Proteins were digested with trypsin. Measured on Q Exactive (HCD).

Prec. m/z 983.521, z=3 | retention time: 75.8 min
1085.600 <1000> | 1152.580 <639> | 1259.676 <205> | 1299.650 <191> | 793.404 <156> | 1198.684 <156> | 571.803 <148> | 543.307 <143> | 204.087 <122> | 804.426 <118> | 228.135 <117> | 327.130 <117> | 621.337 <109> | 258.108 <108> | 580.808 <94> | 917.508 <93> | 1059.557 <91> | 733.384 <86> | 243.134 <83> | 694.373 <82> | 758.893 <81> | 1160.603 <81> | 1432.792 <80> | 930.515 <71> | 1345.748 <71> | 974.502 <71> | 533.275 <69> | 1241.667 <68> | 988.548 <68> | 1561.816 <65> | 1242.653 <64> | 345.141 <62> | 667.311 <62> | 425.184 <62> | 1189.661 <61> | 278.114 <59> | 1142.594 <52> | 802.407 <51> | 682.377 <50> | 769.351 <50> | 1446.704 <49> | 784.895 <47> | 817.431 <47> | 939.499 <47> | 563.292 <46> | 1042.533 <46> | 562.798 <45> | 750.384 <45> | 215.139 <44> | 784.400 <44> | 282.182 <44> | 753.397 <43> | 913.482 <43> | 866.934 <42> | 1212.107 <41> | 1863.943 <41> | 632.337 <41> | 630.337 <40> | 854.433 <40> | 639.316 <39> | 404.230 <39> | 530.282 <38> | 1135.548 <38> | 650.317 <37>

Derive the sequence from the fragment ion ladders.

The precursor ion (m/z 983.521, charge 3+) has a neutral mass of 2947.541 Da.

Series: y; read from: C-terminus; start: water plus a proton (19.018):
y ion 404.230: +385.212 = residues not identified by this step
y ion 533.275: +129.045 = E
y ion 632.337: +99.062 = V
y ion 733.384: +101.047 = T
y ion 804.426: +71.042 = A
y ion 917.508: +113.082 = L/I
y ion 988.548: +71.040 = A
y ion 1085.600: +97.052 = P
y ion 1198.684: +113.084 = L/I
y ion 1345.748: +147.064 = F
y ion 1432.792: +87.044 = S
y ion 1561.816: +129.024 = E
What remains between the final y ion and the whole peptide (MH+)? 1386.73 = residues not identified by this step

b series, N-terminal end first, starting from the mass of a proton (1.007):
b2 228.135: +227.128 = a gap that may be A + R, or L/I + N, or Q + V (this step gives no order)
b ion 817.431: +589.296 = residues not identified by this step
b ion 930.515: +113.084 = L/I
b ion 1059.557: +129.042 = E
b ion 1160.603: +101.046 = T
b ion 1259.676: +99.073 = V
b ion 1863.943: +604.267 = residues not identified by this step

The complement of y 1561.816 lies 128.06 from b 1259.676: Q

Result: <gap 227.128><gap 589.296>LETVQESFLPALATVE<gap 385.212>, incomplete where a mass is shown. L = Leu or Ile.

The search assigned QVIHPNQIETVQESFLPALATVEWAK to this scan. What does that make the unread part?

227.128 = QV (calculated 227.127)
589.296 = IHPNQ (calculated 589.297)
385.212 = WAK (calculated 385.211)
Total: 2947.544 Da calculated, 2947.541 Da from the precursor.

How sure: confident
Fragment ions: 404.230 (y3 +WAK), 533.275 (y4 +E), 632.337 (y5 +V), 733.384 (y6 +T), 804.426 (y7 +A), 917.508 (y8 +L), 988.548 (y9 +A), 1085.600 (y10 +P), 543.307 (y10²⁺), 1198.684 (y11 +L), 1345.748 (y12 +F), 1432.792 (y13 +S), 1561.816 (y14 +E), 228.135 (b2 +QV), 817.431 (b7), 930.515 (b8 +I), 1059.557 (b9 +E), 530.282 (b9²⁺), 1160.603 (b10 +T), 580.808 (b10²⁺), 1259.676 (b11 +V), 630.337 (b11²⁺), 694.373 (b12²⁺ +Q), 758.893 (b13²⁺ +E), 802.407 (b14²⁺ +S), 1863.943 (b16 +FL), 913.482 (b8-NH3), 1042.533 (b9-NH3), 1142.594 (b10-H2O), 571.803 (b10-H2O²⁺), 1241.667 (b11-H2O), 1242.653 (b11-NH3), 621.337 (b11-H2O²⁺), 750.384 (b13-NH3²⁺), 793.404 (b14-H2O²⁺), 866.934 (b15-H2O²⁺), 215.139 (internal IE-CO), 243.134 (internal IE), 258.108 (internal QE), 282.182 (internal LPA), 327.130 (internal QES-H2O), 345.141 (internal QES)